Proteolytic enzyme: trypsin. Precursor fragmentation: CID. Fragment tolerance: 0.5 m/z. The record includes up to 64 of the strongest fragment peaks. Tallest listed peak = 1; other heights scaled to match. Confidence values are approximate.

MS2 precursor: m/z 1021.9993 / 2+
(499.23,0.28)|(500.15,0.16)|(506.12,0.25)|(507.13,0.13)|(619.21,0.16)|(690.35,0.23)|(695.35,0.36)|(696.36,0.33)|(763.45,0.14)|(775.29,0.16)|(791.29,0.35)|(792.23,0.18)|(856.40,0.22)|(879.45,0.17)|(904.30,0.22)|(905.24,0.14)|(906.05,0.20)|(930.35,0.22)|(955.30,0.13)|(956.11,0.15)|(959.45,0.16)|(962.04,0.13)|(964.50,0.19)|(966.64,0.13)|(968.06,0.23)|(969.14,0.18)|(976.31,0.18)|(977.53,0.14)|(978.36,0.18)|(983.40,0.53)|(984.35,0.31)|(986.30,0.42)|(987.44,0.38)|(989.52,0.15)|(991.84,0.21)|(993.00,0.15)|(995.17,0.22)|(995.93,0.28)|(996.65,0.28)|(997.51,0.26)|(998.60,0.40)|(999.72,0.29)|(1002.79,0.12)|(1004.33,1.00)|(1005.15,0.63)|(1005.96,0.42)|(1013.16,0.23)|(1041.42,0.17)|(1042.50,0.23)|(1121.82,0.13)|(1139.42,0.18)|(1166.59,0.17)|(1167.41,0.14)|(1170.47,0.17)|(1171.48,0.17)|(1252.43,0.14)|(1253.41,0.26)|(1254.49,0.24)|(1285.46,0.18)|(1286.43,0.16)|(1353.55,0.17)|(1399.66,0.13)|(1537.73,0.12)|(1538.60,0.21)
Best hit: ALTTEEIDEHLTAISERD, probability 0.99
Modified residues: none
Mass error: +1.8 ppm
Share of listed intensity explained: 24%
Backbone bonds with an ion: 10 of 17
Order taken from the database: L2-T3, T4-I7, S15-D18
Ion assignments:
506.12 y4
619.21 y5
690.35 y6
791.29 y7
904.30 y8
1041.42 y9
1170.47 y10
1285.46 y11
879.45 y15 2+
986.30 y17 2+
1139.42 b10
1252.43 b11
1353.55 b12
1537.73 b14
1013.16 precursor-H2O 2+
792.23 y7 M+1
905.24 y8 M+1
1286.43 y11 M+1